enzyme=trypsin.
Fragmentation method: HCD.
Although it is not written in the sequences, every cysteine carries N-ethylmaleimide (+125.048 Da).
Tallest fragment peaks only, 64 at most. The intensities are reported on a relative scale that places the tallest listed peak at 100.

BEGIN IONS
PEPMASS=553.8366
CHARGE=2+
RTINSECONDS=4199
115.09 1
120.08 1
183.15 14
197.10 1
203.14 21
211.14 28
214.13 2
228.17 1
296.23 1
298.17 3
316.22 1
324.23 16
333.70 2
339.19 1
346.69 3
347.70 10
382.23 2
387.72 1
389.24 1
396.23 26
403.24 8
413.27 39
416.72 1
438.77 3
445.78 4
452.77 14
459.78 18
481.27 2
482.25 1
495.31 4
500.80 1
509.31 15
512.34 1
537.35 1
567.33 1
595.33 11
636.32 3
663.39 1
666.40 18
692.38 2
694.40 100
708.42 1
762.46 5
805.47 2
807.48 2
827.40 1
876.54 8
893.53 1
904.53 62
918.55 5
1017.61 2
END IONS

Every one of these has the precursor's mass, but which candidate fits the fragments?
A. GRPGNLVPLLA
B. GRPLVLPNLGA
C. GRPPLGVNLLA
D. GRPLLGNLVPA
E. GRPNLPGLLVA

Option A.

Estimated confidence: confident, 99%
Fragment matches: 203.14: y2, 316.22: y3, 413.27: y4, 512.34: y5, 214.13: b2, 482.25: b5, 595.33: b6, 298.17: b6^2, 694.40: b7, 347.70: b7^2, 396.23: b8^2, 904.53: b9, 452.77: b9^2, 1017.61: b10, 509.31: b10^2, 197.10: b2-NH3, 387.72: b8-NH3^2, 500.80: b10-NH3^2, 567.33: a6, 666.40: a7, 876.54: a9, 183.15: int PL-CO, 211.14: int PL, 324.23: int PLL, 481.27: int PGNLV